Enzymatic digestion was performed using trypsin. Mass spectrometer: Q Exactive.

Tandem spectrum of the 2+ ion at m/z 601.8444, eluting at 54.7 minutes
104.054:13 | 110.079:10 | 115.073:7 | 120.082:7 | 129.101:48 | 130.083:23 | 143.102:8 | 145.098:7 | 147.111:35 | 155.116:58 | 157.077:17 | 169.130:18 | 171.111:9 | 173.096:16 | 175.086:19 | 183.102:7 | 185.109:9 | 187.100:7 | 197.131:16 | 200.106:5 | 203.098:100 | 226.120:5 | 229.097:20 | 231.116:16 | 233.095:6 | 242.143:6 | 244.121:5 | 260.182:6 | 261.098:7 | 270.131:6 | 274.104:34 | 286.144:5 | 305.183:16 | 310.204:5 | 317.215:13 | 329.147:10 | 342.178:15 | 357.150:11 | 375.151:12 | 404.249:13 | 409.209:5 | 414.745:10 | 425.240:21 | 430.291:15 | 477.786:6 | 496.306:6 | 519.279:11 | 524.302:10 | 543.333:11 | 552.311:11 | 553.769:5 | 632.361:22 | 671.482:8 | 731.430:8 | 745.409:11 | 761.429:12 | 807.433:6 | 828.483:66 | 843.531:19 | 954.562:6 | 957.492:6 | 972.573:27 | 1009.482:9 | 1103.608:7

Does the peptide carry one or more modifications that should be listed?
Negative.

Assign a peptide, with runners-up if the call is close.
VMEGDKIIGLK [0.99]

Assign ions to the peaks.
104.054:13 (imm(M)) | 110.079:10 (?) | 115.073:7 (?) | 120.082:7 (?) | 129.101:48 (y1-H2O) | 130.083:23 (?) | 143.102:8 (?) | 145.098:7 (?) | 147.111:35 (y1) | 155.116:58 (?) | 157.077:17 (?) | 169.130:18 (?) | 171.111:9 (?) | 173.096:16 (?) | 175.086:19 (?) | 183.102:7 (?) | 185.109:9 (?) | 187.100:7 (?) | 197.131:16 (?) | 200.106:5 (?) | 203.098:100 (?) | 226.120:5 (?) | 229.097:20 (?) | 231.116:16 (b2) | 233.095:6 (?) | 242.143:6 (?) | 244.121:5 (?) | 260.182:6 (?) | 261.098:7 (?) | 270.131:6 (?) | 274.104:34 (?) | 286.144:5 (?) | 305.183:16 (?) | 310.204:5 (?) | 317.215:13 (y3) | 329.147:10 (?) | 342.178:15 (?) | 357.150:11 (?) | 375.151:12 (?) | 404.249:13 (?) | 409.209:5 (?) | 414.745:10 (?) | 425.240:21 (?) | 430.291:15 (?) | 477.786:6 (y9-H2O²⁺) | 496.306:6 (?) | 519.279:11 (?) | 524.302:10 (?) | 543.333:11 (?) | 552.311:11 (y10²⁺) | 553.769:5 (?) | 632.361:22 (?) | 671.482:8 (y6) | 731.430:8 (?) | 745.409:11 (?) | 761.429:12 (?) | 807.433:6 (?) | 828.483:66 (?) | 843.531:19 (y8) | 954.562:6 (y9-H2O) | 957.492:6 (?) | 972.573:27 (y9) | 1009.482:9 (?) | 1103.608:7 (y10)

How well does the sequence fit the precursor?
The error is +0.2 ppm relative to the theoretical m/z of 601.8443.

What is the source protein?
Glutamate--cysteine ligase, chloroplastic (KY290_034826, A0ABQ7U650), residues 154 to 164; the same sequence is also encoded elsewhere (other genes: 1).

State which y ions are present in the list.
y1, y3, y6, y8, y9 and y10.